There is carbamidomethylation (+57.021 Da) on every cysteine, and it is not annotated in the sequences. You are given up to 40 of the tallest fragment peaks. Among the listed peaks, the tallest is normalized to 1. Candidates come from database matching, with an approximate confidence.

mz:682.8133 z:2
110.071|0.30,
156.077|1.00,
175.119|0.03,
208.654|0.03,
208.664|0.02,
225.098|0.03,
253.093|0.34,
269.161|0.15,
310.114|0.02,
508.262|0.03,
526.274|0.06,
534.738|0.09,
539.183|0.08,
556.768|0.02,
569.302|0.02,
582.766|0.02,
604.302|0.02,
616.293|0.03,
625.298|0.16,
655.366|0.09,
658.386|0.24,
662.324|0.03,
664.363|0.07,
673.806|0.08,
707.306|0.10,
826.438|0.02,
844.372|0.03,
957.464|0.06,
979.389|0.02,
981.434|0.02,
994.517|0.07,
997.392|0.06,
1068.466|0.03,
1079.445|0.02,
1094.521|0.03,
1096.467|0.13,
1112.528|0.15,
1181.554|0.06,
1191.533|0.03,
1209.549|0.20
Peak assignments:
156.077: y1
269.161: y2
569.302: y5
826.438: y7
1112.528: y10
556.768: y10(2+)
625.298: y11(2+)
253.093: b2
310.114: b3
539.183: b5
997.392: b9
1096.467: b10
1209.549: b11
1094.521: y10-H2O
616.293: y11-H2O(2+)
979.389: b9-H2O
1079.445: b10-NH3
1191.533: b11-H2O
225.098: a2
1068.466: a10
1181.554: a11
673.806: precursor-H2O(2+)
110.071: Imm-H
Leading candidate: DHGNDKESNVLH [99%]
Elemental formula: C55H85N19O22
Precursor mass error: +0.3 ppm
Matched intensity: 75%
Backbone bonds with an ion: 8 of 11
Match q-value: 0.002
From protein: Translation initiation factor IF-3, mitochondrial (MTIF3, Q9H2K0)
Location: 266-277
Taxon: Homo sapiens

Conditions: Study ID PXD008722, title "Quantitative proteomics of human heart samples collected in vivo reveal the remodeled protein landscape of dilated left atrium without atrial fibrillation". Derived from Homo sapiens. Digestion of the proteins employed trypsin. Instrument = Q Exactive; fragmentation = HCD.